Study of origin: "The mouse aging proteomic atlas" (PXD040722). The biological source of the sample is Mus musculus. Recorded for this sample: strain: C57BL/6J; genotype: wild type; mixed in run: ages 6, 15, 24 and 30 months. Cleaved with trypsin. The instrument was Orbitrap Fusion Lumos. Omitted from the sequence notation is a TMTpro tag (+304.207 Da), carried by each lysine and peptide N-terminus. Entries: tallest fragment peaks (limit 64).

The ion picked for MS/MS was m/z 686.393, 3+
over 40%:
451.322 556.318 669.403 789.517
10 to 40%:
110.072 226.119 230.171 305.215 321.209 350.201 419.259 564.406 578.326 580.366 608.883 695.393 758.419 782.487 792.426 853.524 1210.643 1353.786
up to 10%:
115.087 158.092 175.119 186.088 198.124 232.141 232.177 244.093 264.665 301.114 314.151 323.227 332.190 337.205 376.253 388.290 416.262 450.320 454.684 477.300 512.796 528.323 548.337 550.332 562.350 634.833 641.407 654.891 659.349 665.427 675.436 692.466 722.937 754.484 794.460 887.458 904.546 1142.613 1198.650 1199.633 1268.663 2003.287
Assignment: NHILAGNEDPQLK - 99%
Modified residues: only the fixed ones; Calculated mass: 2056.1562 Da; Matched intensity: 55%; Cleavages seen: 11 of 12; Organism: Mus musculus; Order not shown by the fragments: G6-N7
Ion assignments:
  110.072 imm. H
  198.124 int PQ-28
  226.119 int PQ
  244.093 int NE
  301.114 int GNE
  305.215 cleaved tag
  419.259 b(1)
  451.322 y(1)
  512.796 b(7)^2
  528.323 a(2)
  556.318 b(2)
  564.406 y(2)
  634.833 b(9)^2
  641.407 a(3)
  669.403 b(3)
  675.436 y(3)-17
  692.466 y(3)
  782.487 b(4)
  789.517 y(4)
  853.524 b(5)
  904.546 y(5)
  1268.663 b(9)